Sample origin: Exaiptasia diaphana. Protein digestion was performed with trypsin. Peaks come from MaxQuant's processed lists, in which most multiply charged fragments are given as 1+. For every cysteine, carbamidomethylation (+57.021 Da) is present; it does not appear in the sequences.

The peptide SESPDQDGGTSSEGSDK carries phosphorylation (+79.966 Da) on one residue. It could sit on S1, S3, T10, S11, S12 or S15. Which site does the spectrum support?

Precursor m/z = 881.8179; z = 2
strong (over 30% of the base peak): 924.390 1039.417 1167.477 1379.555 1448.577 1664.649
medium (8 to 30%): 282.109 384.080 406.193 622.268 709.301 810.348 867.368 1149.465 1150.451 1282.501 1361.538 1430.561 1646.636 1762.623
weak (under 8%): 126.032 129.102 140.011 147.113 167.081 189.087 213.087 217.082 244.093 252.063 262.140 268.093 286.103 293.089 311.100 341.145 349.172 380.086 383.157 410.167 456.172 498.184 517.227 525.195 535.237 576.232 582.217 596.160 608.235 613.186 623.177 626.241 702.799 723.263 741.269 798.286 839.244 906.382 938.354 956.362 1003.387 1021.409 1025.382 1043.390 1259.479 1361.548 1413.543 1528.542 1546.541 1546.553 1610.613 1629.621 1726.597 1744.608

The modification resides on S3; written in full, SES(ph)PDQDGGTSSEGSDK. Localization to S3 is in line with b2 at 217.082 and y15 at 1546.553; localization to S1 is not. Agreement with y10 at 924.390, y12 at 1167.477 and y14 at 1379.555 is found for S3 but not for T10. Agreement with y10 at 924.390, y12 at 1167.477 and y14 at 1379.555 is found for S3 but not for S11.

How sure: 99%
Fragment annotation:
| m/z | ion |
|---|---|
| 147.113 | y1 +K |
| 262.140 | y2 +D |
| 349.172 | y3 +S |
| 406.193 | y4 +G |
| 535.237 | y5 +E |
| 622.268 | y6 +S |
| 709.301 | y7 +S |
| 810.348 | y8 +T |
| 867.368 | y9 +G |
| 924.390 | y10 +G |
| 1039.417 | y11 +D |
| 1167.477 | y12 +Q |
| 1282.501 | y13 +D |
| 1379.555 | y14 +P |
| 1546.553 | y15 +S(ph) |
| 217.082 | b2 +SE |
| 384.080 | b3 +S(ph) |
| 596.160 | b5 +PD |
| 839.244 | b7 +QD |
| 129.102 | y1-18 |
| 517.227 | y5-18 |
| 906.382 | y10-18 |
| 1021.409 | y11-18 |
| 1149.465 | y12-18 |
| 1150.451 | y12-17 |
| 1361.548 | y14-18 |
| 1448.577 | y15-98 |
| 1528.542 | y15-18 |
| 286.103 | b3-98 |
| 383.157 | b4-98 |
| 498.184 | b5-98 |
| 626.241 | b6-98 |
| 741.269 | b7-98 |
| 798.286 | b8-98 |
| 956.362 | b10-98 |
| 1043.390 | b11-98 |
| 189.087 | a2 |
| 1762.623 | precursor |
| 213.087 | int. PD |
| 244.093 | int. DQ |
| 341.145 | int. PDQ |
| 380.086 | int. S(ph)PD |
| 456.172 | int. PDQD |